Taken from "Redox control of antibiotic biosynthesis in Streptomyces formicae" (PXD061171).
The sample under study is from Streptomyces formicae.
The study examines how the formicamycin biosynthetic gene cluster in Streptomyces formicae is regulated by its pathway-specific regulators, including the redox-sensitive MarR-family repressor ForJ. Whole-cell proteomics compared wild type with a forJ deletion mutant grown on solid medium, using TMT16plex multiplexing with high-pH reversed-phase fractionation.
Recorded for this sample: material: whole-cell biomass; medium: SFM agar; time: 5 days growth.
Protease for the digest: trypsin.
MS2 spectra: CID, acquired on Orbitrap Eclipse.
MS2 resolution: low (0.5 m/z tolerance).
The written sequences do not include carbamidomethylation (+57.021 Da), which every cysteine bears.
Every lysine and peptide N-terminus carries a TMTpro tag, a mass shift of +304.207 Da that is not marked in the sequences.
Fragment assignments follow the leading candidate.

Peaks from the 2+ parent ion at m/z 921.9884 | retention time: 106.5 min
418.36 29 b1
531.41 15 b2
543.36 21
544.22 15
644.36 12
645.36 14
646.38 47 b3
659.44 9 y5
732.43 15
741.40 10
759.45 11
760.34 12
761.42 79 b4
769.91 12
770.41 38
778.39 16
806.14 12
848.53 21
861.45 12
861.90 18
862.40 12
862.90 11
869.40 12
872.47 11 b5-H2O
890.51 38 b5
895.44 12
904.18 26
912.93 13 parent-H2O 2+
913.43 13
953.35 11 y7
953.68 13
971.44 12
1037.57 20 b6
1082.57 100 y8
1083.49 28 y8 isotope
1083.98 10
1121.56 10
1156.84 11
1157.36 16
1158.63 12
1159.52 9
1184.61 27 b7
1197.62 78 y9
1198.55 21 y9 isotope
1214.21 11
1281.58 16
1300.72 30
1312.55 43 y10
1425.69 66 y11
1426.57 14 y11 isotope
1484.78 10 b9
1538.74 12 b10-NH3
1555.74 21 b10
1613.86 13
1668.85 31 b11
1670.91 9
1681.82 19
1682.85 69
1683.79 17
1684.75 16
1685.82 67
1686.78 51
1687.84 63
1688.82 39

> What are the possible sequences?
LLDDEFFWNALR
Estimated confidence: confident, 99%
Alternative assignments: none